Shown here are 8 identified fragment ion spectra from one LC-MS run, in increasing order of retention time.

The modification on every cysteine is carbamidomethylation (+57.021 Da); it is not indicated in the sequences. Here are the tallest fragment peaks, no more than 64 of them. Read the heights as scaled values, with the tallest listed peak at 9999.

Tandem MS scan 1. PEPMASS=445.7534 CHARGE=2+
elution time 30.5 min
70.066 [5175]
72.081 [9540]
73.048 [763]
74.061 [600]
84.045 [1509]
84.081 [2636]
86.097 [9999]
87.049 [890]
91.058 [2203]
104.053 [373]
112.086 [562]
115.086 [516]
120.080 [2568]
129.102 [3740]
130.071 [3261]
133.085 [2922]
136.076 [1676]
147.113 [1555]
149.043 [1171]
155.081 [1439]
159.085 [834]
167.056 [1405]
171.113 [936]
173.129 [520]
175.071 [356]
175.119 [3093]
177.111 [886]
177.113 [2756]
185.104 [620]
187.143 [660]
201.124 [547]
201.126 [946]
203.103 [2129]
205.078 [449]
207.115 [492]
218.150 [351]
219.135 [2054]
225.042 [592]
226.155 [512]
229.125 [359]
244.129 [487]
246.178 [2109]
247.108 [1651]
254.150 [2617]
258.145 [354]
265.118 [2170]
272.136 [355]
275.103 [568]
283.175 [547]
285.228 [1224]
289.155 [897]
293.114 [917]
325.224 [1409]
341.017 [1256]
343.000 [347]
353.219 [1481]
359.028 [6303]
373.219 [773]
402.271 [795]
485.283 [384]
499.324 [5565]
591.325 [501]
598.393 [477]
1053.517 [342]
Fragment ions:
ion	m/z
y1	147.113
y2	246.178
y4	402.271
y5	499.324
y6	598.393
b2	293.114
y1-H2O	129.102
b2-H2O	275.103
a2	265.118
VPG internal	254.150
VPGV internal	353.219
immonium P	70.066
immonium V	72.081
immonium E-H2O	84.045
immonium K-NH3	84.081
immonium Y	136.076
Top hit: EYVPGVVK (99%)
PTMs: none
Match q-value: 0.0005
Neutral mass: 889.492 Da

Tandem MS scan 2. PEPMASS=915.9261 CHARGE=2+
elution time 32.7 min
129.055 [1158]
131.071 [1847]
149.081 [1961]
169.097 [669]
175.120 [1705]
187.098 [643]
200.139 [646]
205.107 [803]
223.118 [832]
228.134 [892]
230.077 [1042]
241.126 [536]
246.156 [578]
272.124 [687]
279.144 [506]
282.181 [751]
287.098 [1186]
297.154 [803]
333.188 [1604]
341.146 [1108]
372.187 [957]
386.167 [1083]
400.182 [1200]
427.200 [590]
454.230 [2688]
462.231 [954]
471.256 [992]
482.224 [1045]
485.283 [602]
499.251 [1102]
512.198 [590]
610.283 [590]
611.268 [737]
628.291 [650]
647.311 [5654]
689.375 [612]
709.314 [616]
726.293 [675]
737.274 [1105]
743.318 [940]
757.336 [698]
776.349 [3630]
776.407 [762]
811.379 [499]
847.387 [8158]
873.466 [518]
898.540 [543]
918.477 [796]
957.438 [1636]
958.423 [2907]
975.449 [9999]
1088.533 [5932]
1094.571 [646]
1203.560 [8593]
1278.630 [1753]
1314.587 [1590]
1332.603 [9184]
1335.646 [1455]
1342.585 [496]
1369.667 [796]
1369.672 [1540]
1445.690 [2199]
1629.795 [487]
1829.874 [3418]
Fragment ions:
ion	m/z
y1	175.120
y2	246.156
y3	333.188
y4	462.231
y6	647.311
y7	776.349
y8	847.387
y9	975.449
y10	1088.533
y11	1203.560
y12	1332.603
y13	1445.690
b3	272.124
b4	386.167
b5	499.251
b6	628.291
b7	743.318
y9-H2O	957.438
y9-NH3	958.423
y12-H2O	1314.587
b5-NH3	482.224
b6-H2O	610.283
b6-NH3	611.268
b7-NH3	726.293
a5	471.256
NL-CO internal	200.139
NL internal	228.134
DN internal	230.077
GDN internal	287.098
GDNL internal	400.182
Top hit: VGDNLEDIQAEGQESAR (99%)
PTMs: none
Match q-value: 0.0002
Neutral mass: 1829.838 Da

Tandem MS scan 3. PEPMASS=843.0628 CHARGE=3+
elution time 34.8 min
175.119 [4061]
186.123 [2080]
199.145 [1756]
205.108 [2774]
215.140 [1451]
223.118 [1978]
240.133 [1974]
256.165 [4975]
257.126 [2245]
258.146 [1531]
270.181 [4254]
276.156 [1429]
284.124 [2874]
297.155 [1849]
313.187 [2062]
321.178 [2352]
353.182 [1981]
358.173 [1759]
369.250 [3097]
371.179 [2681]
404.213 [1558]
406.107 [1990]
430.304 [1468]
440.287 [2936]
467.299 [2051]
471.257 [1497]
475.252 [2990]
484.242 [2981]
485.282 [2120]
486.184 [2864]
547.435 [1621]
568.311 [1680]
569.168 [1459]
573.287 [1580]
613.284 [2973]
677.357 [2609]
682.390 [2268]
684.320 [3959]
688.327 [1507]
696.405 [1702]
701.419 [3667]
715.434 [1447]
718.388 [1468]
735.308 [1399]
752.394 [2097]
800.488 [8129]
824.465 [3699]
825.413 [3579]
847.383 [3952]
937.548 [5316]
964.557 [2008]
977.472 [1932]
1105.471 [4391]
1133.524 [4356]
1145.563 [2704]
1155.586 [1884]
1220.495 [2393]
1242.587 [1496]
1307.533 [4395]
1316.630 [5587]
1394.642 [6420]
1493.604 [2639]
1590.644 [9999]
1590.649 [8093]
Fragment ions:
ion	m/z
y3	321.178
y4	484.242
y5	613.284
y6	684.320
y7	847.383
y9	1105.471
y10	1220.495
y11	1307.533
y13	1493.604
y14	1590.644
b2	186.123
b5	467.299
b7	696.405
b8	824.465
b9	937.548
b3-NH3	240.133
PGE internal	284.124
TQQ internal	358.173
ITQQ internal	471.257
PGESD internal	486.184
PITQQ internal	568.311
Top hit: GKAPITQQLPGESDEEYAEYSSK (99%)
PTMs: none
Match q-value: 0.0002
Neutral mass: 2526.167 Da

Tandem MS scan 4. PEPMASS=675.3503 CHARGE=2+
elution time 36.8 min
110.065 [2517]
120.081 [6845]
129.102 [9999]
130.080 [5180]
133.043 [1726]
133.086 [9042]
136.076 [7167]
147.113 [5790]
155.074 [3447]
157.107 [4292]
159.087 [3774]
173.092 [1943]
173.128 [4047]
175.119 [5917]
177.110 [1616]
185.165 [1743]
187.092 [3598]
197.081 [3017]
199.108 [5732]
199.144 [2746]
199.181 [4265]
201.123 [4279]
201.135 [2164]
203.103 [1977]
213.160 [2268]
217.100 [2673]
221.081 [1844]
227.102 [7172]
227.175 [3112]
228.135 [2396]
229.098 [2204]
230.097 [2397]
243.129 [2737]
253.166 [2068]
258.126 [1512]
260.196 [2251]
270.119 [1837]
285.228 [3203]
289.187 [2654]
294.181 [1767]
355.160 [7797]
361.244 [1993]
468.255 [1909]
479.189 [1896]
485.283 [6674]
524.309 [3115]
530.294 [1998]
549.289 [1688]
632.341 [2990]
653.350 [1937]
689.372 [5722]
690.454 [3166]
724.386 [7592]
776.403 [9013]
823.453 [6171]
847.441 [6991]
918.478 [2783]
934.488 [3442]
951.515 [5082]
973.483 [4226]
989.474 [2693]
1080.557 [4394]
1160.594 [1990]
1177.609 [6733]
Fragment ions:
ion	m/z
y1	147.113
y2	260.196
y3	361.244
y4	524.309
y5	653.350
y6	724.386
y7	823.453
y8	951.515
y9	1080.557
y10	1177.609
b2	173.092
y1-H2O	129.102
y8-NH3	934.488
PEQ internal	355.160
immonium Y	136.076
Top hit: ATPEQVAEYTLK (99%)
PTMs: none
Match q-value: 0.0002
Neutral mass: 1348.686 Da

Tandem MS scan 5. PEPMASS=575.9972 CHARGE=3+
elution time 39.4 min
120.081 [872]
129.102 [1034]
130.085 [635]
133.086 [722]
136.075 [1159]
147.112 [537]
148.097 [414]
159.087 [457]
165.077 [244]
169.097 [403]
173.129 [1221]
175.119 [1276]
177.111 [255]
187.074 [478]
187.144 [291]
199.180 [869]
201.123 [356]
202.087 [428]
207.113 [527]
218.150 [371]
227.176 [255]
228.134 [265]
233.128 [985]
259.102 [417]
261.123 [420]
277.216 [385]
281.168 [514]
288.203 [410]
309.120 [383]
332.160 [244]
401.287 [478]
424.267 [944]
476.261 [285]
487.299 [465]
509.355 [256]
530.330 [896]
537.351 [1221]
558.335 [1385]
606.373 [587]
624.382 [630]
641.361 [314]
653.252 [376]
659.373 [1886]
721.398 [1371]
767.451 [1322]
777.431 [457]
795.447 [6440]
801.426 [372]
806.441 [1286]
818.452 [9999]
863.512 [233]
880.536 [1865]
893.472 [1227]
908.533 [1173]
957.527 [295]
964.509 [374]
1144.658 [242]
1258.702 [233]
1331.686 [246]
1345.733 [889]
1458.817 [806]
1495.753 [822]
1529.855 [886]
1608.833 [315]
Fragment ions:
ion	m/z
y1	175.119
y2	288.203
y4	487.299
y5	558.335
y6	721.398
y7	818.452
b4	424.267
b5	537.351
b6	624.382
b8	795.447
b9	908.533
y7-NH3	801.426
b2-NH3 2+	120.081
b6-H2O	606.373
b8-H2O	777.431
a5	509.355
a8	767.451
a9	880.536
PA internal	169.097
IS-CO internal	173.129
IS internal	201.123
PY-CO internal	233.128
SNG internal	259.102
PY internal	261.123
PYA internal	332.160
immonium Y	136.075
Top hit: RVPAISNGLPYAQALR (99%)
PTMs: none
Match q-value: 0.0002
Neutral mass: 1724.970 Da
Another precursor seems to contribute: EGASFEEILR [z=2] - y3 401.287, y4 530.330, y5 659.373, y6 806.441, y7 893.472, y8 964.509

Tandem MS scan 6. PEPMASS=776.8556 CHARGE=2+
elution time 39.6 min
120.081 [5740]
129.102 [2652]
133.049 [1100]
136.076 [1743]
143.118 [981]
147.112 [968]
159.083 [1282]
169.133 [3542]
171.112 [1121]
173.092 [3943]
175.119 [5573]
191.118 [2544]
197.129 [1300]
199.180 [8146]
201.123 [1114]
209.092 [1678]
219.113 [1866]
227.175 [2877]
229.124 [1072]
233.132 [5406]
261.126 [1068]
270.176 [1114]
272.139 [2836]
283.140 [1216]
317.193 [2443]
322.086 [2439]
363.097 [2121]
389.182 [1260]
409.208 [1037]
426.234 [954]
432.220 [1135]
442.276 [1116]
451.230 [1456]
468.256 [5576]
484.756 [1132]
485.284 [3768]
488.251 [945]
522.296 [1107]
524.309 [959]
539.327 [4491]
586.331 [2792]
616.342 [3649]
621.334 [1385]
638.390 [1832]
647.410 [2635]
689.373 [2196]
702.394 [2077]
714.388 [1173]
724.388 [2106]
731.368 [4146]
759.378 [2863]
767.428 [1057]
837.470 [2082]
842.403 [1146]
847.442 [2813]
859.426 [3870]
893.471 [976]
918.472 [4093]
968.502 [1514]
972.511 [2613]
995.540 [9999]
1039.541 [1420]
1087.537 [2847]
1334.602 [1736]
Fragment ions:
ion	m/z
y1	175.119
y3	317.193
y4	432.220
y6	616.342
y7	731.368
y8	859.426
y9	972.511
y10	1087.537
y12	1334.602
b2	219.113
y8-NH3	842.403
a2	191.118
SCD internal	363.097
immonium F	120.081
Top hit: FASCDLQDALDAAR (99%)
PTMs: only the fixed ones
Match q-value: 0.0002
Neutral mass: 1551.697 Da

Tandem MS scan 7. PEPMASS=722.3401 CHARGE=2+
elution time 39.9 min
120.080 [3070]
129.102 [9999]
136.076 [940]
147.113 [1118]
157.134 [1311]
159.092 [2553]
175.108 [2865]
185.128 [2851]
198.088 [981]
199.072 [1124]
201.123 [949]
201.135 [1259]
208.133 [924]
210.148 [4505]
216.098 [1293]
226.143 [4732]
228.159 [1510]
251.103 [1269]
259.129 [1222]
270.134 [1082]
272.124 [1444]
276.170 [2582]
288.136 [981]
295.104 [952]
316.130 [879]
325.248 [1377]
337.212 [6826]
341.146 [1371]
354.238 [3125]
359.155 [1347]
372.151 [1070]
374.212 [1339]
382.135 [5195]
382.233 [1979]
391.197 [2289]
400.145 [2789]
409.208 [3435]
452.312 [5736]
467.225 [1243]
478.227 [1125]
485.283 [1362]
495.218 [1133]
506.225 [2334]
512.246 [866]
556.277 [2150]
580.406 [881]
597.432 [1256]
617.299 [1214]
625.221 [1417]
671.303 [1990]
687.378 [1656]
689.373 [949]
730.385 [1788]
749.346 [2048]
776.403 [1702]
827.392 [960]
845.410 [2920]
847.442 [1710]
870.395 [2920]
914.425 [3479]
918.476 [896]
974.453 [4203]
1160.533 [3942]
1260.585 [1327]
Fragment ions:
ion	m/z
y3	409.208
y4	556.277
y5	671.303
y7	827.392
y8	914.425
b2	216.098
y3-H2O	391.197
b2-H2O	198.088
b2-NH3	199.072
b4-NH3	400.145
b5-H2O	512.246
b9-H2O	870.395
b12-H2O	1260.585
GVD internal	272.124
SGVD internal	359.155
DFKD internal	506.225
immonium F	120.080
Top hit: QSNSISGVDFKDF (99%)
PTMs: none
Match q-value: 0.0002
Neutral mass: 1442.666 Da

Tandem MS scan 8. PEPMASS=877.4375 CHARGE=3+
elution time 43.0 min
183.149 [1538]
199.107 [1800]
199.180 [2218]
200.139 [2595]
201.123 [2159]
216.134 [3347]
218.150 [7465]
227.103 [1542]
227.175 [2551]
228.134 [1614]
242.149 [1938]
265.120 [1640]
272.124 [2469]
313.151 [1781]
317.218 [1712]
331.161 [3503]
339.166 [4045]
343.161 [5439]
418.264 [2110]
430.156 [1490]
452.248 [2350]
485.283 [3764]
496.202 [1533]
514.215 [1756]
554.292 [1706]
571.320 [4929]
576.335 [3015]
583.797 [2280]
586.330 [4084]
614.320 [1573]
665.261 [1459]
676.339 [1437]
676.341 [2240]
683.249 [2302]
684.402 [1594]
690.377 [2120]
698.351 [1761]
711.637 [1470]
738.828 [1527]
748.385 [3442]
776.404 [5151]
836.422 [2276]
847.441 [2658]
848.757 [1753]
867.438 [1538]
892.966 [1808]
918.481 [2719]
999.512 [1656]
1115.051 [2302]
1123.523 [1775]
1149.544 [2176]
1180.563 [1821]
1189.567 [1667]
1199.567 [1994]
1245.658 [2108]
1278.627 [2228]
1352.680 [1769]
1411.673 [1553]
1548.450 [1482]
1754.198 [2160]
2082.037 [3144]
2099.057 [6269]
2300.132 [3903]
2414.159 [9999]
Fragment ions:
ion	m/z
y2	218.150
y3	317.218
y4	418.264
y6	576.335
y8	748.385
y11 2+	583.797
y20 2+	1115.051
y21	2300.132
b2	216.134
b3	331.161
b10	1123.523
y2-H2O	200.139
y2-NH3	201.123
y11-NH3	1149.544
y19-H2O	2082.037
y22-NH3 2+	1199.567
b2-NH3	199.107
b3-H2O	313.151
b5-NH3	514.215
DAEN internal	430.156
Top hit: SKDAENTTLYILDRFDGDSATVAK (90%)
PTMs: none
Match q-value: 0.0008
Neutral mass: 2629.291 Da

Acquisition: The study examines the role of acylamino acid-releasing enzymes (AARE), proteases acting on oxidized proteins, in plant ageing in the moss Physcomitrella and in Arabidopsis. Proteomics here covers immunoprecipitations of Citrine-tagged PpAARE isoforms from Physcomitrella protonema to identify the tagged protein and its interaction partners, including other AARE isoforms. Conditions of this sample: organism: Physcomitrella patens. The sample was digested using trypsin. MS used: Q Exactive.